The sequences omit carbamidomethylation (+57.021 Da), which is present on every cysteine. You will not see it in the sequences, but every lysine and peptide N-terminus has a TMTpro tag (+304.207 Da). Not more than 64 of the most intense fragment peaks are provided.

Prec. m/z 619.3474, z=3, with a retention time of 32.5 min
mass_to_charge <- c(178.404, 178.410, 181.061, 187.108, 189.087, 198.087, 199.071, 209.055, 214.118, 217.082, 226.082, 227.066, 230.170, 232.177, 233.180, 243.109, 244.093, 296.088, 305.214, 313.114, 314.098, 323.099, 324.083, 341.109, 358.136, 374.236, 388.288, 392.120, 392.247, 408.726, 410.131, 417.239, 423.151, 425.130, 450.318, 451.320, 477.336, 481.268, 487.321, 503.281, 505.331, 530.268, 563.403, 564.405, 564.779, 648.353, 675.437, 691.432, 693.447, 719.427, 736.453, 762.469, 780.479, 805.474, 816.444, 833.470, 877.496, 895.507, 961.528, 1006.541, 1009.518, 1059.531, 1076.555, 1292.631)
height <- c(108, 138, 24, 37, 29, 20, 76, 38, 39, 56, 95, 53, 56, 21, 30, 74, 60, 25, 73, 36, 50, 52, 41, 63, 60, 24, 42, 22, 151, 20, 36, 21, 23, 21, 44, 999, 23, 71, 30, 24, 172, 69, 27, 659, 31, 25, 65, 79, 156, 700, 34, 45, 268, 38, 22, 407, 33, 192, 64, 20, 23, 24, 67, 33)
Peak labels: 451.320 y1 +K | 564.405 y2 +L | 693.447 y3 +E | 780.479 y4 +S | 895.507 y5 +D | 392.247 b1 +S | 505.331 b2 +L | 719.427 b4 +DV | 833.470 b5 +N | 961.528 b6 +Q | 1076.555 b7 +D | 1292.631 b9 +SE | 675.437 y3-H2O | 762.469 y4-H2O | 877.496 y5-H2O | 1006.541 y6-NH3 | 503.281 y6-H2O(2+) | 487.321 b2-H2O | 816.444 b5-NH3 | 1059.531 b7-NH3 | 477.336 a2 | 691.432 a4 | 805.474 a5 | 189.087 internal SE-CO | 199.071 internal SE-H2O | 214.118 internal VN | 217.082 internal SE | 243.109 internal NQ | 244.093 internal QD | 358.136 internal NQD | 305.214 whole tag
ID: SLDVNQDSELK (prob. 99%)
Formula: C67[13C]14H136N16[15N]4O28
Theoretical neutral mass: 1855.0184 Da
Error: +1.1 ppm
Share of listed intensity explained: 77%
Bond coverage: 9 of 10

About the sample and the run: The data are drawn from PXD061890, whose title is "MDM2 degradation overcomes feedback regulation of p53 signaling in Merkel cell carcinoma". Taxonomy: Homo sapiens. Proteolysis: trypsin. MS instrument: Orbitrap Fusion Lumos | fragmentation: HCD.